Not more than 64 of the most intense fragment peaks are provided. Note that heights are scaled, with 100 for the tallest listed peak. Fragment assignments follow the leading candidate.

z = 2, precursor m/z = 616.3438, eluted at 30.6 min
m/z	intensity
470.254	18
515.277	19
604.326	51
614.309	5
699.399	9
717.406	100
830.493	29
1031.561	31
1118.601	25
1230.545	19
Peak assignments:
- y5, 604.33
- y6 +L, 717.41
- y7 +L, 830.49
- y9 +SN, 1031.56
- y10 +S, 1118.60
- b5, 515.28
- y6-18, 699.40
- int(NLLE), 470.25
Best candidate: ISSNLLETNLK
Posterior probability: 99%
Formula: C53H94N14O19 | Calculated mass: 1230.6820 Da | Error: -7.2 ppm | Share of listed intensity explained: 92% | Backbone bonds with an ion: 5 of 10 | Source protein: Laccase BP76 (A0A0S3AND7) | Protein positions: 569-579

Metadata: Taxonomy: Neocapritermes taracua. Sample details: material: purified blue laccase BP76 protein; extract: LysC and trypsin digest. Proteins were subjected to digestion with trypsin. Mass spectrometer used: timsTOF SCP.